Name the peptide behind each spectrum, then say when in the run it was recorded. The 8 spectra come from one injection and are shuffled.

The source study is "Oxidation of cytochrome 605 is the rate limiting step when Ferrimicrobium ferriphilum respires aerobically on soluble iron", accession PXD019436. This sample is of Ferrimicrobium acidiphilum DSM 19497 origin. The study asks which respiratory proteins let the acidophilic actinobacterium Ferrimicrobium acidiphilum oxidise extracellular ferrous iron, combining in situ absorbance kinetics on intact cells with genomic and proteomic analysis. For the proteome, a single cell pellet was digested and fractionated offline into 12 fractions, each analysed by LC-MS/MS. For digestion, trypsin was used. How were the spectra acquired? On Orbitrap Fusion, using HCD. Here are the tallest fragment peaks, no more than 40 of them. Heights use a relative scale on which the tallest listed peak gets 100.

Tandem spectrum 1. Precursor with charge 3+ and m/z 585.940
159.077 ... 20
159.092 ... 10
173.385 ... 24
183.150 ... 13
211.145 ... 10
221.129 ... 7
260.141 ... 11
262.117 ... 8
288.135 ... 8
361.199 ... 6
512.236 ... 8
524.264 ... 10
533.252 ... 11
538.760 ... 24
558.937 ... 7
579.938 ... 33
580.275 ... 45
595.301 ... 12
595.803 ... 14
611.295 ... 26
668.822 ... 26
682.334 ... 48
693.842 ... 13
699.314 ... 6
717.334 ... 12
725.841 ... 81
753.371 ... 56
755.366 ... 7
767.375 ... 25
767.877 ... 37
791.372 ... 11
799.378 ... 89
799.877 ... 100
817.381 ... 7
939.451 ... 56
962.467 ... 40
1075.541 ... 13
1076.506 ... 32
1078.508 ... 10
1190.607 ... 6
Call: GTFNM(ox)IHWAASYWR
Posterior probability: 99%
Runners-up: none close
Labelled peaks:
799.88	y12++ iso1
799.38	y12++
725.84	y11++
753.37	y6
939.45	y7
682.33	y5
580.28	precursor-NH3+++
767.88	y12-CH4SO++ iso1
579.94	precursor-H2O+++
1076.51	y8
611.30	y4
668.82	y10++
767.38	y12-CH4SO++
538.76	y8++
159.08	b2
595.80	y9++ iso1
693.84	y11-CH4SO++
595.30	y9++
717.33	y11-NH3++
533.25	y12+++
159.09	W immonium
524.26	y3
288.14	b3-H2O
262.12	internal FN
361.20	y2
Recorded at 37.1 min

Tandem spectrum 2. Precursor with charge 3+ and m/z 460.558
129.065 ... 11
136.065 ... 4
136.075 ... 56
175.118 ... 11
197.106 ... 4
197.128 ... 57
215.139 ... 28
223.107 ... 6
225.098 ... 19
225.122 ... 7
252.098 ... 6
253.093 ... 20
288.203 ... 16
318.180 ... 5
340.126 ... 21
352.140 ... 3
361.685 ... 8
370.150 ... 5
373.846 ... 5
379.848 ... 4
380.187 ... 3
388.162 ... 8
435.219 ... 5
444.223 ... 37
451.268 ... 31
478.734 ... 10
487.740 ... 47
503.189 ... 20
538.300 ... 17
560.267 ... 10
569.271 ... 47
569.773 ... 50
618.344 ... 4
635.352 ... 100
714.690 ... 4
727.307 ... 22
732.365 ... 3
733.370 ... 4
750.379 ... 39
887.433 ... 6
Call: EIYSHDPSYIR
Posterior probability: 99%
Runners-up: none close
Labelled peaks:
635.35	y5
136.08	Y immonium
569.77	y9++ iso1
487.74	y8++
569.27	y9++
750.38	y6
444.22	y7++
451.27	y3
215.14	a2
727.31	b6-H2O
340.13	internal SHD
253.09	internal HD
503.19	internal YSHD
225.10	internal SH
538.30	y4
288.20	y2
175.12	y1
560.27	y9-H2O++
478.73	y8-H2O++
388.16	internal YSH
225.12	b2-H2O
887.43	y7
435.22	y7-H2O++
318.18	y5++
370.15	internal YSH-H2O
379.85	y9+++
732.37	y6-H2O
Recorded at 23.9 min

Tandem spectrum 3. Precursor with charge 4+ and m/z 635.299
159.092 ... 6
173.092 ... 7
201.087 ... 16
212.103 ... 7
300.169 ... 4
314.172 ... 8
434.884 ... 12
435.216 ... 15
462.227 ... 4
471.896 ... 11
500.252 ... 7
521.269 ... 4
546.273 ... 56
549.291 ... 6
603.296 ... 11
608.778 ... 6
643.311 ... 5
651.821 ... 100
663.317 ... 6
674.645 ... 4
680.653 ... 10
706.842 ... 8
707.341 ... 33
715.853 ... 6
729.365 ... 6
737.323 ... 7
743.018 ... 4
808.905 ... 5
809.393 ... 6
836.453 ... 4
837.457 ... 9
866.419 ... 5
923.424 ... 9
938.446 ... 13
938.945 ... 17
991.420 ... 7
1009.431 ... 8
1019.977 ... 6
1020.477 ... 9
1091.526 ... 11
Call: AEIWYGSDSVQPNPAGHAHSGTTR
Posterior probability: 99%
Runners-up: none close
Labelled peaks:
651.82	y13++
546.27	y11++
707.34	y14-NH3++
938.95	y19++ iso1
201.09	b2
435.22	y13+++ iso1
938.45	y19++
434.88	y13+++
603.30	y12++
1091.53	y11
1020.48	y20++ iso1
706.84	y14-H2O++
1009.43	b9
314.17	b3
212.10	internal PN
500.25	b4
991.42	b9-H2O
173.09	a2
1019.98	y20++
663.32	b5
159.09	W immonium
715.85	y14++
729.37	y7
866.42	y8
643.31	y13-NH3++
808.91	y16++
521.27	y5
300.17	internal IW
462.23	y9++
Recorded at 24.7 min

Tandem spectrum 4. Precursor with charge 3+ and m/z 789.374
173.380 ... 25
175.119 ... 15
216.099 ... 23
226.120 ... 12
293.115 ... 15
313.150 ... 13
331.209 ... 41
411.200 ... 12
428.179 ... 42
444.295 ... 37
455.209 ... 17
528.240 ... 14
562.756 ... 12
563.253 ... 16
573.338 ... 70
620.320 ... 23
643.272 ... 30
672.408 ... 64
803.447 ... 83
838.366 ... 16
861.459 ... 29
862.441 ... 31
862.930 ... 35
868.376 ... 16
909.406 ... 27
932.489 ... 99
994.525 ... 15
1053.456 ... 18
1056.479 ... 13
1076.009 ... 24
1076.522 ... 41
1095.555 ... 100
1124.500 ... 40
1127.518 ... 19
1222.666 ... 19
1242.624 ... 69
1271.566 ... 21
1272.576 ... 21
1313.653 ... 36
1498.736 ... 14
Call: TNPNTDPQGQAFYEMVELGVR
Posterior probability: 99%
Runners-up: none close
Labelled peaks:
1095.56	y9
932.49	y8
803.45	y7
573.34	y5
1242.62	y10
672.41	y6
428.18	internal PNTD
331.21	y3
1124.50	b11
444.30	y4
1313.65	y11
862.44	y15++
643.27	b6
1076.01	y19++
216.10	b2
1272.58	b12 iso1
1271.57	b12
1053.46	b10
868.38	b8
293.12	internal YE
175.12	y1
1498.74	y13
528.24	b5
313.15	b3
411.20	internal PQGQ
226.12	internal PQ
Recorded at 40.6 min

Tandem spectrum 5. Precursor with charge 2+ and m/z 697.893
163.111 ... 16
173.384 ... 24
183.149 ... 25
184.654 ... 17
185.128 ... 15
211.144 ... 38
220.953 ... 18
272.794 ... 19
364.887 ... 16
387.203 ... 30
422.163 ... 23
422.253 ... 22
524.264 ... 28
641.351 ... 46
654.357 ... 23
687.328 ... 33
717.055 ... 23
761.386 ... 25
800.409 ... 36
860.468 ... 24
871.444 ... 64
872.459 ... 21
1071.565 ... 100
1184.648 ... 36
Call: LPISLALYHPDR
Posterior probability: 99%
Runners-up: none close
Labelled peaks:
1071.57	y9
871.44	y7
641.35	y11++
211.14	b2
800.41	y6
1184.65	y10
687.33	y5
387.20	y3
524.26	y4
183.15	a2
185.13	internal LA
Recorded at 36.0 min

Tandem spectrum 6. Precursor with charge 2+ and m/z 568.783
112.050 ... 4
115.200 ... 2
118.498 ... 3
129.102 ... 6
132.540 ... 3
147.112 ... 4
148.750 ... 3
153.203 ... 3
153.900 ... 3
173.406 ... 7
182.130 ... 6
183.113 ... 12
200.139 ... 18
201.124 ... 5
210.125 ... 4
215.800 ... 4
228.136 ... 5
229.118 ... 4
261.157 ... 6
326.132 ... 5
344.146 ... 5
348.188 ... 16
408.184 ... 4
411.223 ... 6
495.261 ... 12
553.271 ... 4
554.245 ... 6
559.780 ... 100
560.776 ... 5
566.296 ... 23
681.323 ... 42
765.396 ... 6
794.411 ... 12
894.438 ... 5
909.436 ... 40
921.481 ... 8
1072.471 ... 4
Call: QVDLDAFSNK
Posterior probability: 99%
Runners-up: none close
Labelled peaks:
559.78	precursor-H2O++
681.32	y6
909.44	y8
566.30	y5
200.14	a2
348.19	y3
794.41	y7
495.26	y4
129.10	y1-H2O
261.16	y2
554.25	b5-NH3
201.12	internal DL-CO
344.15	internal DLD
326.13	b3-NH3
228.14	b2
553.27	b5-H2O
229.12	internal DL
147.11	y1
210.13	b2-H2O
Recorded at 28.2 min

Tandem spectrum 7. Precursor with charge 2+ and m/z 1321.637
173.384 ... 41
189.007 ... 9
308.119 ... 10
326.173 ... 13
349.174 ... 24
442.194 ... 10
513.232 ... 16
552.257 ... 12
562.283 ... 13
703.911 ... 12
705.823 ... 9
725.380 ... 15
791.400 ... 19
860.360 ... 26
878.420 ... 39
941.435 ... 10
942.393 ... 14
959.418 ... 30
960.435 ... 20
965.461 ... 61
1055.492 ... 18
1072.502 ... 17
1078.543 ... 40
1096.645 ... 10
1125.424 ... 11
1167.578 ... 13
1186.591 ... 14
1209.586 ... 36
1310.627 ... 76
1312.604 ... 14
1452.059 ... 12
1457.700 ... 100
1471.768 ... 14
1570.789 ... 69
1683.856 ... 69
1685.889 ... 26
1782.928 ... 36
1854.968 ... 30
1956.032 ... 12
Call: MTDPENTAVLLFTMLSSTQNVSDK
Posterior probability: 99%
Runners-up: none close
Labelled peaks:
1457.70	y13
1310.63	y12
1683.86	y15
1570.79	y14
965.46	y9
1078.54	y10
878.42	y8
1782.93	y16
1209.59	y11
959.42	b9
860.36	b8
349.17	y3
791.40	y7
1055.49	b10-NH3
1072.50	b10
513.23	internal PENTA
942.39	b9-NH3
562.28	y5
1167.58	b11-H2O
442.19	internal PENT
Recorded at 52.9 min

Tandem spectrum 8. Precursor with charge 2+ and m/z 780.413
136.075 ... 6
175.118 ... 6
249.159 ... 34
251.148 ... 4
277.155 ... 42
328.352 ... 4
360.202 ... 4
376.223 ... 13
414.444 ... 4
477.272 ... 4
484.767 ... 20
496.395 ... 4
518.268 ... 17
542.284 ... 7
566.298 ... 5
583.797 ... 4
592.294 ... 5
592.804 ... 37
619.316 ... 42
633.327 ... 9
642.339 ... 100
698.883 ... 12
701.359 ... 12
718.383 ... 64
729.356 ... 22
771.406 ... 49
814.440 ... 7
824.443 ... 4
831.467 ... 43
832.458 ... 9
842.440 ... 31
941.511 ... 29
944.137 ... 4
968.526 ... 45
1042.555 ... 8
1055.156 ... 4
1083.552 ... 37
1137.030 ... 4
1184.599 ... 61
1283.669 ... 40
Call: YIVTDHLVTGTANR
Posterior probability: 99%
Runners-up: none close
Labelled peaks:
642.34	y12++
718.38	y7
1184.60	y11
771.41	precursor-H2O++
968.53	y9
831.47	y8
277.16	b2
619.32	y6
1283.67	y12
1083.55	y10
592.80	y11++
249.16	a2
842.44	b7
941.51	b8
729.36	b6
484.77	y9++
518.27	y5
376.22	b3
698.88	y13++
701.36	y7-NH3
633.33	y12-H2O++
1042.56	b9
814.44	y8-NH3
542.28	y10++
175.12	y1
136.08	Y immonium
592.29	b5
477.27	b4
251.15	internal HL
583.80	y11-H2O++
360.20	y3
Recorded at 25.4 min